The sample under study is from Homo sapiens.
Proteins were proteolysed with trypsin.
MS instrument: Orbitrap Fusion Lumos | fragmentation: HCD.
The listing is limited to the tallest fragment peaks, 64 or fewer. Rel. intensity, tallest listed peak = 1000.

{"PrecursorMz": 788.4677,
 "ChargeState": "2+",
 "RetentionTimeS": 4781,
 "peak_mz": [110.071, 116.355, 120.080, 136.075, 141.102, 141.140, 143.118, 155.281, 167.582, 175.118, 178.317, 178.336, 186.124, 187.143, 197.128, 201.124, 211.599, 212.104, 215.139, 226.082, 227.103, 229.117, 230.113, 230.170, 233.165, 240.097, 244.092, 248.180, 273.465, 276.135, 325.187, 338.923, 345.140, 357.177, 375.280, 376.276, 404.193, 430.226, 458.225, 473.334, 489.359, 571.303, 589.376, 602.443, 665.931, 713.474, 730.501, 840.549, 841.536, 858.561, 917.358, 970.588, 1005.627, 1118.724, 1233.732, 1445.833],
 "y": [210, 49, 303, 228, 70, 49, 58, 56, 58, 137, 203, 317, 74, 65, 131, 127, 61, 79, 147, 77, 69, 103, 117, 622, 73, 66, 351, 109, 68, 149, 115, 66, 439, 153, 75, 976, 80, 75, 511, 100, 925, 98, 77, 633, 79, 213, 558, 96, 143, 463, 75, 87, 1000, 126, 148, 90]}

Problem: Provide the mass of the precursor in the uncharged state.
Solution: Computed: 1574.921 Da. Method: (m/z − 1.00728) × 2.

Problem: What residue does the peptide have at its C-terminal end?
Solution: Lysine, written K.

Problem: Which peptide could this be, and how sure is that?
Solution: ITQDIFQQLLK[TMT6plex], confident, 99%

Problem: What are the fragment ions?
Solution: [(376.276, "y1"), (489.359, "y2"), (602.443, "y3"), (730.501, "y4"), (858.561, "y5"), (1005.627, "y6"), (1118.724, "y7"), (1233.732, "y8"), (215.139, "b2"), (458.225, "b4"), (571.303, "b5"), (713.474, "y4-17"), (841.536, "y5-17"), (1445.833, "y10-17"), (197.128, "b2-18"), (325.187, "b3-18"), (187.143, "a2"), (430.226, "a4"), (201.124, "int(DI-28)"), (212.104, "int(TQ-18)"), (229.117, "int(DI)"), (230.113, "int(TQ)"), (244.092, "int(QD)"), (276.135, "int(FQ)"), (345.140, "int(TQD)"), (357.177, "int(QDI)"), (404.193, "int(FQQ)"), (120.080, "imm F"), (230.170, "cleaved tag")]

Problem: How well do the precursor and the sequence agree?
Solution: The mass error is -1.7 ppm, as the calculated m/z is 788.4690.

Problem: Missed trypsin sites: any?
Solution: No, none.

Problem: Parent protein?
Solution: Methionine--tRNA ligase, cytoplasmic (MARS1, P56192), residues 365 to 375.

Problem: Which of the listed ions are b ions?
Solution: b2, b4 and b5.